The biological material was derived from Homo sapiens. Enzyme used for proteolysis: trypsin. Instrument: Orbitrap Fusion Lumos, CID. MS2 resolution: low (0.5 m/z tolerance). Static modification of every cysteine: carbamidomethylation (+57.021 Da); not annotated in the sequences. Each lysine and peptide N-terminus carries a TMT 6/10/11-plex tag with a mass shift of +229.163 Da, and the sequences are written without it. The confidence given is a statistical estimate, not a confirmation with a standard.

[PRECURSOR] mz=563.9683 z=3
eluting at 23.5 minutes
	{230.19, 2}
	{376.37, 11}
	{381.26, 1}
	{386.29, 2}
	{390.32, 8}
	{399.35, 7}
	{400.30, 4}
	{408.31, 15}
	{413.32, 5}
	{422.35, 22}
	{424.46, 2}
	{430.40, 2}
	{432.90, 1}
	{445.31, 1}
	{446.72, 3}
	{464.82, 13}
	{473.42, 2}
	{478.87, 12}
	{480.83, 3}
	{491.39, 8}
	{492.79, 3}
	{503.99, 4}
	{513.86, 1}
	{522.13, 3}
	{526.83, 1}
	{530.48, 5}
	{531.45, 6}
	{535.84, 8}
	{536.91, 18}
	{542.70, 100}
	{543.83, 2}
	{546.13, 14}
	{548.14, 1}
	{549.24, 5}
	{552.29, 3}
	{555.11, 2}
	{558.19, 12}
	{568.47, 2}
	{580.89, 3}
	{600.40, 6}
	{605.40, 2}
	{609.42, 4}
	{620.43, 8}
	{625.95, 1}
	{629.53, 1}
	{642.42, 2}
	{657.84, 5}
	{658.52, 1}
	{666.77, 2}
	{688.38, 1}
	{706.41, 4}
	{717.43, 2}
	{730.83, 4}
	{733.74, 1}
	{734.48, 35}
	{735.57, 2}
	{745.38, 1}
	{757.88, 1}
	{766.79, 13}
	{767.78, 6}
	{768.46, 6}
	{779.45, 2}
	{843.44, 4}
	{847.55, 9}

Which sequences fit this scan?
* EVM(+15.99)THINEDK - 0.99

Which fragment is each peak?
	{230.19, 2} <n/a>
	{376.37, 11} <y1>
	{381.26, 1} <n/a>
	{386.29, 2} <n/a>
	{390.32, 8} <n/a>
	{399.35, 7} <n/a>
	{400.30, 4} <n/a>
	{408.31, 15} <n/a>
	{413.32, 5} <n/a>
	{422.35, 22} <b5 2+>
	{424.46, 2} <n/a>
	{430.40, 2} <n/a>
	{432.90, 1} <n/a>
	{445.31, 1} <n/a>
	{446.72, 3} <n/a>
	{464.82, 13} <n/a>
	{473.42, 2} <y2-H2O>
	{478.87, 12} <b6 2+>
	{480.83, 3} <n/a>
	{491.39, 8} <y2>
	{492.79, 3} <y6 2+>
	{503.99, 4} <n/a>
	{513.86, 1} <n/a>
	{522.13, 3} <n/a>
	{526.83, 1} <n/a>
	{530.48, 5} <n/a>
	{531.45, 6} <n/a>
	{535.84, 8} <b7 2+>
	{536.91, 18} <n/a>
	{542.70, 100} <n/a>
	{543.83, 2} <n/a>
	{546.13, 14} <n/a>
	{548.14, 1} <n/a>
	{549.24, 5} <n/a>
	{552.29, 3} <n/a>
	{555.11, 2} <n/a>
	{558.19, 12} <prec-H2O 3+>
	{568.47, 2} <n/a>
	{580.89, 3} <n/a>
	{600.40, 6} <b8 2+>
	{605.40, 2} <b3>
	{609.42, 4} <n/a>
	{620.43, 8} <y3>
	{625.95, 1} <n/a>
	{629.53, 1} <n/a>
	{642.42, 2} <n/a>
	{657.84, 5} <n/a>
	{658.52, 1} <n/a>
	{666.77, 2} <n/a>
	{688.38, 1} <n/a>
	{706.41, 4} <b4>
	{717.43, 2} <n/a>
	{730.83, 4} <n/a>
	{733.74, 1} <n/a>
	{734.48, 35} <y4>
	{735.57, 2} <y4 M+1>
	{745.38, 1} <n/a>
	{757.88, 1} <n/a>
	{766.79, 13} <n/a>
	{767.78, 6} <n/a>
	{768.46, 6} <n/a>
	{779.45, 2} <n/a>
	{843.44, 4} <b5>
	{847.55, 9} <y5>

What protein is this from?
Protein ECT2 (ECT2, Q9H8V3), residues 633 to 642.

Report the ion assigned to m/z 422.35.
You are looking at b5 2+ at m/z 422.35, which corresponds to the first 5 residues (EVMTH), charge 2+.

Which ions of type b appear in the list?
b3, b4, b5, b6, b7 and b8.